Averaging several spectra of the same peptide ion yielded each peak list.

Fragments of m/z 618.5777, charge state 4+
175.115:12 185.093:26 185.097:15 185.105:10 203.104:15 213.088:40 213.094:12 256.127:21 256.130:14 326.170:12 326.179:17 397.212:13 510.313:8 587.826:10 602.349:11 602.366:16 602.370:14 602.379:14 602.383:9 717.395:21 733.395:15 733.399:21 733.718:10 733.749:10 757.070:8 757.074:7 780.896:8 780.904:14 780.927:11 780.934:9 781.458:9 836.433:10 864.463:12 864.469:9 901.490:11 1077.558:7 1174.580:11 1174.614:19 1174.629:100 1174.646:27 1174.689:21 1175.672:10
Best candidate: TTAPDLALQSNGKPGGVFDAVEKR
Probability: 0.90
Modified residues: none
Molecular formula: C107H175N31O36
Calculated monoisotopic mass: 2470.2816 Da
Intensity explained: 53%
Backbone bonds with an ion: 9 of 23
Peak identities: 602.366: y5, 717.395: y6, 864.463: y7, 1077.558: y10, 1174.629: y11, 587.826: y11²⁺, 780.904: y15²⁺, 901.490: y17²⁺, 733.395: y21³⁺, 757.070: y22³⁺, 203.104: b2, 836.433: y16-NH3²⁺, 185.093: b2-H2O, 256.130: b3-H2O, 213.088: PD internal, 326.170: PDL internal, 397.212: APDL internal, 733.718: y21³⁺ M+1

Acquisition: The sample analysed here came from Zea mays. Fragmentation = CID.